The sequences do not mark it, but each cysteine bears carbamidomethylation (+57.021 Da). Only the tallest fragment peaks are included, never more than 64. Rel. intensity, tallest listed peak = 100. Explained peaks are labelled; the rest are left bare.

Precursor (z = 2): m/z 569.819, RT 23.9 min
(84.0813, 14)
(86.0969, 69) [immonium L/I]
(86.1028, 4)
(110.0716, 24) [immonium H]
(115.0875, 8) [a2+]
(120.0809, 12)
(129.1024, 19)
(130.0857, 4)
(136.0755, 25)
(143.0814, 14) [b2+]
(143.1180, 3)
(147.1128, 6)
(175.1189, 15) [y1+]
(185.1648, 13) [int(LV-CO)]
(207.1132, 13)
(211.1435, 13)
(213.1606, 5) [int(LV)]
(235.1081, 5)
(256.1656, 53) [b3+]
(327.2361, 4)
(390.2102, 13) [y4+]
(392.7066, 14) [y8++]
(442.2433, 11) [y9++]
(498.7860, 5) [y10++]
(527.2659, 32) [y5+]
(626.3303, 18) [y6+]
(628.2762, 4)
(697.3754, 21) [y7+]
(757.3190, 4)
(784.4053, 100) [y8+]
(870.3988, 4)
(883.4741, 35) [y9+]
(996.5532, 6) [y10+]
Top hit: AALVSAVHSGAR
Match probability: 0.99
Modified residues: none
Chemical formula: C48H83N17O15
Calculated mass: 1137.6255 Da
Intensity explained: 77%
Bonds covered: 8 of 11
Protein: Uncharacterized protein (DPMN_183178, A0A9D4DGX4)
Location: 402-413
Measured neutral mass: 1137.623 Da

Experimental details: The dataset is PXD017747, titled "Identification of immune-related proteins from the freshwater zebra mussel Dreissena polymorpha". Sample: Dreissena polymorpha. The peptides come from proteins digested with trypsin. Instrument: Q Exactive HF.